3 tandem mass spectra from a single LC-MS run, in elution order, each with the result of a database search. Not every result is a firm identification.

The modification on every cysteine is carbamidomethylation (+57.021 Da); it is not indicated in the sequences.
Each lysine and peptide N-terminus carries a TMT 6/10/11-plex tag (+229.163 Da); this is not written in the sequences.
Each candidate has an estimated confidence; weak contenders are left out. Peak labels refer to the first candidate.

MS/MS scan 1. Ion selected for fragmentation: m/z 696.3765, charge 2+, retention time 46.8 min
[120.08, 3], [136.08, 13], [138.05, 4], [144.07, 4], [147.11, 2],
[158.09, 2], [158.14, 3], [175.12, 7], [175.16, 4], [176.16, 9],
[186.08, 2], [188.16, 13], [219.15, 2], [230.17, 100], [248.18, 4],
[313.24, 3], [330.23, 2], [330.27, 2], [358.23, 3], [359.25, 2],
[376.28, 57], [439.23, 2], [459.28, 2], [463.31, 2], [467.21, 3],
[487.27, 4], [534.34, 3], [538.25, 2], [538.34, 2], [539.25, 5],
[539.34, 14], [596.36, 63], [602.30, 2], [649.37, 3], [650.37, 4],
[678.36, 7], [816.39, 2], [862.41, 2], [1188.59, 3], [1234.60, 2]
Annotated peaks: tag ion at 230.17, a1+ at 330.23, b1+ at 358.23, y1-NH3+ at 359.25, y1+ at 376.28, a2+ at 459.28, b2+ at 487.27, b5+ at 816.39
Matches:
* QEAEEAEK (confidence 55%)
* another sequence or form (confidence 45%)

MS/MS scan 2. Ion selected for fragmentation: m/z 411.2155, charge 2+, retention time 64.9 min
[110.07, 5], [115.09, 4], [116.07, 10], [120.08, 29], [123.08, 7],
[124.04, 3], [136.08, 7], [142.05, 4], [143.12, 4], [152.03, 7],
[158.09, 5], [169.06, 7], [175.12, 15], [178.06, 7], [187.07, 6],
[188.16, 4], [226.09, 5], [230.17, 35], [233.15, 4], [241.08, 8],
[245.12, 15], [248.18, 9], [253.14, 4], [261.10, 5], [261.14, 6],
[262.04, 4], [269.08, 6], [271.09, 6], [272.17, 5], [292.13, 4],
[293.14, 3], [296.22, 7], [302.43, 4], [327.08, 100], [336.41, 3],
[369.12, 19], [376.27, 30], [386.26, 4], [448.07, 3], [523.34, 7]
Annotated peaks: nothing assigned
Matches: unknown

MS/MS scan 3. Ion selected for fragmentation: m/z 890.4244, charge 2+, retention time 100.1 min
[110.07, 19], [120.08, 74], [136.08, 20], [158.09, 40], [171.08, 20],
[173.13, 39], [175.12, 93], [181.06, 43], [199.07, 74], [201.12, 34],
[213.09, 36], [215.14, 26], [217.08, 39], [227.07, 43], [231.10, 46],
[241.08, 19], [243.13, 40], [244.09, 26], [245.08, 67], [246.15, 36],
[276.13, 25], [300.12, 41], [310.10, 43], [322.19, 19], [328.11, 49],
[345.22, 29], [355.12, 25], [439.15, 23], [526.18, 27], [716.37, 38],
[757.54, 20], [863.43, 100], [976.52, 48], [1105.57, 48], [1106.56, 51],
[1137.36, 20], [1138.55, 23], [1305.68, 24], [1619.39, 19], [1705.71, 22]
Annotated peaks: nothing assigned
Matches: no confident match

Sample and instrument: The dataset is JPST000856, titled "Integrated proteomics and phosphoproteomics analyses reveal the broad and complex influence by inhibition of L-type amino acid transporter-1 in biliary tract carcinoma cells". Sampled organism(s): Homo sapiens. The sample: strain: KKU-100; material: biliary tract cancer cells; extract: whole proteome. Digestion of the proteins employed trypsin. The spectra were recorded on Q Exactive.